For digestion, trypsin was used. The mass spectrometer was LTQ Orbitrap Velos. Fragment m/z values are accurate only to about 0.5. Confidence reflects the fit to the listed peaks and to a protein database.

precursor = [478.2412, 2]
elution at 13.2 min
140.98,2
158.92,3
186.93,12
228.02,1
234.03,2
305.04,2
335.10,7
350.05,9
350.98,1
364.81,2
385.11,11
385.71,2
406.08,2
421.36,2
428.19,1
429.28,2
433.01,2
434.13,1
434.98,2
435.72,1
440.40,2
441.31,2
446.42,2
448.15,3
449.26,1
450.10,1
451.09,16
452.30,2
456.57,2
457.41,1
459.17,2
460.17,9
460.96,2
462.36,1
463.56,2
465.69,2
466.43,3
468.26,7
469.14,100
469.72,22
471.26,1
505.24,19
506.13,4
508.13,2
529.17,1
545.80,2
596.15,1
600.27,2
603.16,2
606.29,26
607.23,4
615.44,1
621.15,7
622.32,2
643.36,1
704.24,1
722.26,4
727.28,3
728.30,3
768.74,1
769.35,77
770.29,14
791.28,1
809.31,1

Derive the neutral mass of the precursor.
Applying (m/z − 1.00728) × 2 yields 954.468 Da.

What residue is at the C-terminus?
K, lysine.

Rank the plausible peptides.
GEYTGLTSK
Reliability: confident
Alternative assignments: none

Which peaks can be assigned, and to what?
469.14,prec-H2O++
769.35,y7
606.29,y6
505.24,y5
451.09,b4
770.29,y7 M+1
186.93,b2
385.11,y7++
350.05,b3
335.10,y3
621.15,b6
607.23,y6 M+1
722.26,b7
506.13,y5 M+1
158.92,a2
448.15,y4
603.16,b6-H2O
433.01,b4-H2O
622.32,b6 M+1
350.98,b3 M+1
449.26,y4 M+1

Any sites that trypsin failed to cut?
Missed cleavages: none.

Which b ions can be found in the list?
b2, b3, b4, b6 and b7.

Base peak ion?
The peak at m/z 469.14 belongs to prec-H2O++, i.e. the whole peptide after loss of water.

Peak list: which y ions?
y3, y4, y5, y6 and y7.